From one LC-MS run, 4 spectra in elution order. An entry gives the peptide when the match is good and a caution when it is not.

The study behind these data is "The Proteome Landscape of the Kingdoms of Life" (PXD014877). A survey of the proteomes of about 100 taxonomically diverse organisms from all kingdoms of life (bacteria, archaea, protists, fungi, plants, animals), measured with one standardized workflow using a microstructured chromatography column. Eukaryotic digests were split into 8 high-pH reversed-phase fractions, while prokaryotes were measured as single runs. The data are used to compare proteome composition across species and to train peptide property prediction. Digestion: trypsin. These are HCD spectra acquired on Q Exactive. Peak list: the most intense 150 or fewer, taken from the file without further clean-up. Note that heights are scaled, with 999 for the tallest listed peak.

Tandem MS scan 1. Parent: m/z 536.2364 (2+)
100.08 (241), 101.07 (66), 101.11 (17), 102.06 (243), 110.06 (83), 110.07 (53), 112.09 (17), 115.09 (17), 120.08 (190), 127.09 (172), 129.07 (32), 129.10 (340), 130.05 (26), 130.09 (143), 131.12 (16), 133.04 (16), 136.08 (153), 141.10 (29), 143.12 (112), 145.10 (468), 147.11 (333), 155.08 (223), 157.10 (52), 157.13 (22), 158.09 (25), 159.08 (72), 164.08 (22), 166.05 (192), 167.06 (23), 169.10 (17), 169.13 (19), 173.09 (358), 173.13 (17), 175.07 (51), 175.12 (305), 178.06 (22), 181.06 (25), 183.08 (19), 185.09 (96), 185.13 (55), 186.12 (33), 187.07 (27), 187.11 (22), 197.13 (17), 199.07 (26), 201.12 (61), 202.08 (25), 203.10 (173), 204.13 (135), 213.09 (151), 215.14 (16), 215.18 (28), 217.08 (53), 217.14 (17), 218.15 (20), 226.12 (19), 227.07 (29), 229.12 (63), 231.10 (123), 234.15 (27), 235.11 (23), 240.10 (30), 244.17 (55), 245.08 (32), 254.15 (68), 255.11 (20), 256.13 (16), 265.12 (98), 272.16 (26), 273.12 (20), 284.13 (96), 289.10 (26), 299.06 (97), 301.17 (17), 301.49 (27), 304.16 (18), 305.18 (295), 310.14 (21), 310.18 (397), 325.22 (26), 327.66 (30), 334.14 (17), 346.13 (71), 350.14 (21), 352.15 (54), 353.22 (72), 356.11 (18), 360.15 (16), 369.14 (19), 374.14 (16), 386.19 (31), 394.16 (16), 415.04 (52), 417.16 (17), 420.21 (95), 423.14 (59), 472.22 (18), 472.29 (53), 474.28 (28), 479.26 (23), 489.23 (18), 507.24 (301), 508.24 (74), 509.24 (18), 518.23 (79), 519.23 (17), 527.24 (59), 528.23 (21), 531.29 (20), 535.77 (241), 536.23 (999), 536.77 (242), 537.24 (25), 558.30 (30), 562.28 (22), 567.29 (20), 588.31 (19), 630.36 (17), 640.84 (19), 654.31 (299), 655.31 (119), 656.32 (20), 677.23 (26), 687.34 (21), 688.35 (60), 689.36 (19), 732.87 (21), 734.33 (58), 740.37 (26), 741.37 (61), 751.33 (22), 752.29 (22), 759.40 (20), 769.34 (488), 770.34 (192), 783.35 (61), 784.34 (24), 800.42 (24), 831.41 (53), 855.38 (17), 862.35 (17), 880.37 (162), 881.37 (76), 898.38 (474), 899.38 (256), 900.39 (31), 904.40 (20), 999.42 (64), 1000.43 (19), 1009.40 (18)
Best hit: ATEDFSDTGK via the M+1 peak (99%)
Share of listed intensity explained: 51%
Taxon: Gallus gallus
Explained peaks:
101.11 imm K
102.06 imm E
120.08 imm F
129.10 y1-H2O
130.09 y1-NH3
145.10 a2
147.11 y1
155.08 b2-H2O
159.08 internal-TG
173.09 b2
186.12 y2-H2O
187.11 y2-NH3
199.07 internal-DT-H2O
203.10 internal-TE-CO
204.13 y2
213.09 internal-TE-H2O
217.08 internal-DT
227.07 internal-ED-H2O
231.10 internal-TE
235.11 internal-FS
245.08 internal-ED
284.13 b3-H2O
305.18 y3
327.66 y6^2
346.13 internal-TED
350.14 internal-DFS
417.16 b4
420.21 y4
489.23 y5-H2O
507.24 y5
508.24 y5+i
509.24 y5+2i
654.31 y6
655.31 y6+i
656.32 y6+2i
751.33 y7-H2O
769.34 y7
770.34 y7+i
880.37 y8-H2O
881.37 y8-H2O+i
898.38 y8
899.38 y8+i
900.39 y8+2i
999.42 y9

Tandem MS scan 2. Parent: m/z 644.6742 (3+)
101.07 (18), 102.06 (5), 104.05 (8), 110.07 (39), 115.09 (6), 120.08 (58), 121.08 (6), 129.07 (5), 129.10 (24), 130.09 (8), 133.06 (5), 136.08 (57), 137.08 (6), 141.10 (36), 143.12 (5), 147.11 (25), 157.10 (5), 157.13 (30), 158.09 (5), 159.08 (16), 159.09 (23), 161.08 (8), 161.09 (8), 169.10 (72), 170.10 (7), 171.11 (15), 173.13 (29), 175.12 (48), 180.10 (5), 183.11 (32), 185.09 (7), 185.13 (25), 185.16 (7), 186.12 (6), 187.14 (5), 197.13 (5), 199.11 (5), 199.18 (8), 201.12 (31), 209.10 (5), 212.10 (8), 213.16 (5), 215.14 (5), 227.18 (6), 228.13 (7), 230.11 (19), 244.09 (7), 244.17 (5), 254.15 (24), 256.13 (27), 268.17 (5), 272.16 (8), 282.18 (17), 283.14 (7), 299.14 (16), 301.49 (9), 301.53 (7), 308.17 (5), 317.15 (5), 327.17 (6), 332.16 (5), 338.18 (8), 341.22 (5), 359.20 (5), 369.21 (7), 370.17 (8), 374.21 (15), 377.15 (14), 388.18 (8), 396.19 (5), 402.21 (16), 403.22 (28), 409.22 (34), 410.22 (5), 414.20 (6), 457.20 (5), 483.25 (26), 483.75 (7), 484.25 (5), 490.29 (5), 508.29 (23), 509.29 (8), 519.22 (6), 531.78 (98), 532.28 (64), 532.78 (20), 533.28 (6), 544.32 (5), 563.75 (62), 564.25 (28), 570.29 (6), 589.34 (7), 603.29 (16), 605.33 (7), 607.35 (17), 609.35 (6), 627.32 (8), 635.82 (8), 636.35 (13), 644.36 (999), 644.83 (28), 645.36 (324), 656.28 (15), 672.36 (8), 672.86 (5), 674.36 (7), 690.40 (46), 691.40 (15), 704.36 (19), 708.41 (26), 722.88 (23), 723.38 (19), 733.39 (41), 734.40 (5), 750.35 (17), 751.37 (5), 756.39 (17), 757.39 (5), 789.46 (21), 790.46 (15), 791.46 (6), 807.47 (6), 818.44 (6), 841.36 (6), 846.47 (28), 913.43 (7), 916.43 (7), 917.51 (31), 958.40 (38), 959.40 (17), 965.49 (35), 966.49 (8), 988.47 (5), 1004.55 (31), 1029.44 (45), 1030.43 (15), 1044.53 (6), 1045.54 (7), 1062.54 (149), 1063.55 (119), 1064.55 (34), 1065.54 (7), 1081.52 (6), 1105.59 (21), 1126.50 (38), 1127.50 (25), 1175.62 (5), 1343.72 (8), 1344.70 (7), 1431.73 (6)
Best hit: ISAASASPAIPPLVHC[Carbamidomethyl]PDK via the M+1 peak (99%)
Share of listed intensity explained: 25%
Taxon: Gallus gallus
Explained peaks:
110.07 imm H
129.10 y1-H2O
130.09 y1-NH3
147.11 y1
173.13 a2
180.10 y3^2
183.11 b2-H2O
201.12 b2
212.10 internal-SAA-H2O
230.11 internal-SAA
244.17 a3
254.15 b3-H2O
256.13 internal-ASP
272.16 b3
282.18 internal-PAI
317.15 internal-SAAS
327.17 internal-ASPA
359.20 y3
369.21 internal-SPAI
483.25 y8^2
519.22 y4
531.78 y9^2
532.28 y9^2+i
532.78 y9^2+2i
533.28 y9^2+3i
544.32 internal-PPLVH
570.29 b7-H2O
656.28 y5
672.36 y12^2
672.86 y12^2+i
704.36 internal-PPLVHC[Carbamidomethyl]
756.39 b9
757.39 b9+i
965.49 y8
966.49 y8+i
1044.53 y9-H2O
1062.54 y9
1063.55 y9+i
1064.55 y9+2i
1175.62 y10
1343.72 y12

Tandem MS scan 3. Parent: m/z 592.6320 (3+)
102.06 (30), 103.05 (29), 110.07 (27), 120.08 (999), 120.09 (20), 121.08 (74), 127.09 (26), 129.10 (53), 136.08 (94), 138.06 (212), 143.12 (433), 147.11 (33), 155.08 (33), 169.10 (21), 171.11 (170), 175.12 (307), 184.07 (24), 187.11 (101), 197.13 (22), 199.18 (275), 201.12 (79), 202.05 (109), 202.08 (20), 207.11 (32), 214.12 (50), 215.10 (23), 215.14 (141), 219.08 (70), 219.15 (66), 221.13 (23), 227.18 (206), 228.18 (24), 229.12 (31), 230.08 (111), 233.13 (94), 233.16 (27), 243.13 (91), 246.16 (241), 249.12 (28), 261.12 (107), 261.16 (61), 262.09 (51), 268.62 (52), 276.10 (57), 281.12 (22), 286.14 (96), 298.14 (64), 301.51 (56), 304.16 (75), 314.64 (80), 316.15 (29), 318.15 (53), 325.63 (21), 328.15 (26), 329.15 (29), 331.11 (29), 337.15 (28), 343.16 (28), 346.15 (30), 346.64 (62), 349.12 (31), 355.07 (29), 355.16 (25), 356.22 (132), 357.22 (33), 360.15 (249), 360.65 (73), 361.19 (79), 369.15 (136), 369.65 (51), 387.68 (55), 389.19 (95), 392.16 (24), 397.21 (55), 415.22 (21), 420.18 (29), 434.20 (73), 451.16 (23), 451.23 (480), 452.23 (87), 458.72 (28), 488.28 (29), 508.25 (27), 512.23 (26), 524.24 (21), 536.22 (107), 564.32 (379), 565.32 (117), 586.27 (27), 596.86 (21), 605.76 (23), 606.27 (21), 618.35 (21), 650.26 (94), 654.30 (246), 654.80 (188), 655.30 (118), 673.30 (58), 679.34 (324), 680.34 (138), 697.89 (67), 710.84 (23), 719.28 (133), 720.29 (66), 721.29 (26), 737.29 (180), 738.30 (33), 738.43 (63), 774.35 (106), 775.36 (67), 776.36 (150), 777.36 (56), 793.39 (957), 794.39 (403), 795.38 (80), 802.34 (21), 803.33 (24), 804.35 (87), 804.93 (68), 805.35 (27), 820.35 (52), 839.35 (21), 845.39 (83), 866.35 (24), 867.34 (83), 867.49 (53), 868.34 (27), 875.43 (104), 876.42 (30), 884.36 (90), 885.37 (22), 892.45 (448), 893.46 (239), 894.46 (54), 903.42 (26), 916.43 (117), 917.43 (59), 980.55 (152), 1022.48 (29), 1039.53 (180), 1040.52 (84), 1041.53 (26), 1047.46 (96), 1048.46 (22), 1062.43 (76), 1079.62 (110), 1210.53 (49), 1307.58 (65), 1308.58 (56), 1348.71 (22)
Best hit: LLEIPYMAAHEFDAR (99%)
Mass error: +1.6 ppm
Share of listed intensity explained: 28%
Explained peaks:
102.06 imm E
110.07 imm H
120.08 imm F
121.08 imm F+i
136.08 imm Y
175.12 y1
199.18 a2
227.18 b2
228.18 b2+i
246.16 y2
356.22 b3
357.22 b3+i
361.19 y3
387.68 y6^2
458.72 y8^2
508.25 y4
524.24 y9^2
605.76 y10^2
606.27 y10^2+i
654.30 y11^2
654.80 y11^2+i
655.30 y11^2+2i
710.84 y12^2
774.35 y6
775.36 y6+i
845.39 y7
916.43 y8
917.43 y8+i
1047.46 y9
1210.53 y10
1307.58 y11
1308.58 y11+i

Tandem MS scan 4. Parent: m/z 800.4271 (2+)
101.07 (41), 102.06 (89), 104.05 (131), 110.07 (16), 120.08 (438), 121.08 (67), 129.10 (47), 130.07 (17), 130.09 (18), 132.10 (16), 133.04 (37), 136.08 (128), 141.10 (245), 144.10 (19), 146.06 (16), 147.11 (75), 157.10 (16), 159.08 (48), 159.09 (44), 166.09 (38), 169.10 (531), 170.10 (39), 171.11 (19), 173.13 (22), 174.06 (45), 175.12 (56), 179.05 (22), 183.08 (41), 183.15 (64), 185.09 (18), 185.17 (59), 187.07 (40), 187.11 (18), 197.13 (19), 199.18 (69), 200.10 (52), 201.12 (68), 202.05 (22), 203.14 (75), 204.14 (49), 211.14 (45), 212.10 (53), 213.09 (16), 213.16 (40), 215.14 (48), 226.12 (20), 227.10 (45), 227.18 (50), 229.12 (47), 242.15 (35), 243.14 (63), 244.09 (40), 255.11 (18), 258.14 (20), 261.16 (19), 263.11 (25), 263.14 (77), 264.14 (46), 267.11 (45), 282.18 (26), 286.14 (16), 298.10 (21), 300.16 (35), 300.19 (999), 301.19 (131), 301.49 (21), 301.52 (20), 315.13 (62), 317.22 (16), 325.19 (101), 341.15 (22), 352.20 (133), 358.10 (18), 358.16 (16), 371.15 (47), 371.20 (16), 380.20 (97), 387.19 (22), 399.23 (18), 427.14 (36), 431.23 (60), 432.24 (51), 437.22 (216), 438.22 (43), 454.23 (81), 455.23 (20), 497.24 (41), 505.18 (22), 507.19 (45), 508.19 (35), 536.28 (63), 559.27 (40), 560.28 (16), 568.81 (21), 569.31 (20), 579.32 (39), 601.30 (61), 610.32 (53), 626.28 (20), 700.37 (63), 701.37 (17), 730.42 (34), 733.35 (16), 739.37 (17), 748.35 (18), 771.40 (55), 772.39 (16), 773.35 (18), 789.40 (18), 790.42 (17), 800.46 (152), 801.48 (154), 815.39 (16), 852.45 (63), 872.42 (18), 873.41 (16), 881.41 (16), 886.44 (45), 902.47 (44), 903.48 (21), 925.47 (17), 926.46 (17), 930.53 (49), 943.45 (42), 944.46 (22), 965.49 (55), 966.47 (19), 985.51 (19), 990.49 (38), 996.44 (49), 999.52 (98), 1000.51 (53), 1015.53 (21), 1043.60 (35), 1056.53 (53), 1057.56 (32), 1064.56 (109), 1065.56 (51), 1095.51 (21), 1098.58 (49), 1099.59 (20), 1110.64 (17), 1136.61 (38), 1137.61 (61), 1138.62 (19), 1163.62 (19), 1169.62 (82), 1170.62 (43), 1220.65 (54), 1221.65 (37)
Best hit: LIGDPNLEFVAMPAL (75%); else LLGDPNLEFVAMPAL (25%)
These differ only by I and L, which have the same mass.
Explained peaks (top candidate):
102.06 imm E
104.05 imm M
120.08 imm F
121.08 imm F+i
132.10 y1
199.18 a2
203.14 y2
227.18 b2
282.18 y3-H2O
286.14 internal-IGD
300.19 y3
301.19 y3+i
325.19 internal-PNL
399.23 b4
431.23 y4
454.23 internal-PNLE
455.23 internal-PNLE+i
601.30 internal-PNLEF
610.32 b6
700.37 internal-PNLEFV
701.37 internal-PNLEFV+i
852.45 b8
999.52 b9
1098.58 b10
1099.59 b10+i
1169.62 b11
1170.62 b11+i